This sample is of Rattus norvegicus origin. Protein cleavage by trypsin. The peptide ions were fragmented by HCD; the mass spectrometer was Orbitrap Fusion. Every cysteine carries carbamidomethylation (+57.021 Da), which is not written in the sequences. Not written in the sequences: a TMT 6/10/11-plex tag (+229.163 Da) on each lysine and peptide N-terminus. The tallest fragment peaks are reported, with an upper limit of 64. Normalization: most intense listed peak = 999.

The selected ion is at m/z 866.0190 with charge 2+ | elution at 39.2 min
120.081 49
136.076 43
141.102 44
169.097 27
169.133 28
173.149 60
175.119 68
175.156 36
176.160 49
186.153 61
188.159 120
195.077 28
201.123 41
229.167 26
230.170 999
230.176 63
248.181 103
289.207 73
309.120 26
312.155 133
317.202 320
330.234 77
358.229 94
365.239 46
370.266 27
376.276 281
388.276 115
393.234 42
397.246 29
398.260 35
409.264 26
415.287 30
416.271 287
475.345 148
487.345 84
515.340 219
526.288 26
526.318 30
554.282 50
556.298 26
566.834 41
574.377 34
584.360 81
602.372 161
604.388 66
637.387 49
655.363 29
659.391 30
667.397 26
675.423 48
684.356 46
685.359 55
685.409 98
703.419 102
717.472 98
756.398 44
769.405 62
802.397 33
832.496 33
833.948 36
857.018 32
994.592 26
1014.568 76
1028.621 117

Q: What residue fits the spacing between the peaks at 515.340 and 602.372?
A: Delta = 87.032; match: serine (S) (residue mass 87.032).

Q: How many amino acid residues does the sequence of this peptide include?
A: Peptide length = 12 residues.

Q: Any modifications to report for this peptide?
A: The answer is no.

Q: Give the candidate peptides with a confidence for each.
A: SVVSTPVDLEVK
Certainty: confident, 99%

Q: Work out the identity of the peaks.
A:
ion	m/z
intact tag	230.170
b1	317.202
b2	416.271
y1	376.276
b3	515.340
b4	602.372
y2	475.345
internal PVD	312.155
y7	1028.621
a2	388.276
b5	703.419
b5-H2O	685.409
y4	717.472
a3	487.345
b4-H2O	584.360
b8	1014.568
a1	289.207
y3	604.388
internal PVDLE	554.282
a5	675.423
b2-H2O	398.260
a4	574.377
y5	832.496
prec-H2O^2+	857.018

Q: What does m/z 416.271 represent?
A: m/z 416.271 is assigned as b2, that is, the first 2 residues (SV), charge 1+.

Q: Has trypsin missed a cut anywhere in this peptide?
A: No, none.